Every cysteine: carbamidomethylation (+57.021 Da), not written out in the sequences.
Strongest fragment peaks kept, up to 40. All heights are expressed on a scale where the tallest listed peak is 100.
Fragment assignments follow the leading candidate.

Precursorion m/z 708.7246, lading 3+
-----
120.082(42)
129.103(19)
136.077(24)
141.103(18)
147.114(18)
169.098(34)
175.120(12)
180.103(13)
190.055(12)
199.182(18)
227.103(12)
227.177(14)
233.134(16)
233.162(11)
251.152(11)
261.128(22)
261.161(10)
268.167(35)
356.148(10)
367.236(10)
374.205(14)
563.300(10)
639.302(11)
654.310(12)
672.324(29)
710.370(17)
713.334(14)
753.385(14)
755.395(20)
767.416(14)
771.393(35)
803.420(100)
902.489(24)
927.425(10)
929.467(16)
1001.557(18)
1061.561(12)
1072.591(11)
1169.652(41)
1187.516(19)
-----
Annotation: {"129.103": "y1-H2O", "147.114": "y1", "268.167": "internal-PAV", "356.148": "internal-PEE", "367.236": "internal-PAVV", "654.310": "b6-H2O", "672.324": "b6", "753.385": "b7-H2O", "771.393": "b7", "803.420": "y7", "902.489": "y8", "1001.557": "y9", "1072.591": "y10", "1169.652": "y11"}
Match: QVESEVVIAPAVVPEETTVK (90%)
Chemical formula: C94H158N22O33
Calculated mass: 2123.1362 Da
Matched intensity: 47%
Backbone bonds with an ion: 8 of 19
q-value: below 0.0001
Observed mass: 2123.152 Da
Residues the ladder does not order: Q1-V6, I8-A9, P14-V19

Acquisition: The analysed material came from Arabidopsis thaliana. Recorded for this sample: strain: Col-0; genotype: wild type; material: seedlings (cotyledons); treatment: lincomycin; time: 6 days after sowing; extract: soluble protein fraction. The digestion used trypsin. The spectra were recorded on Q Exactive.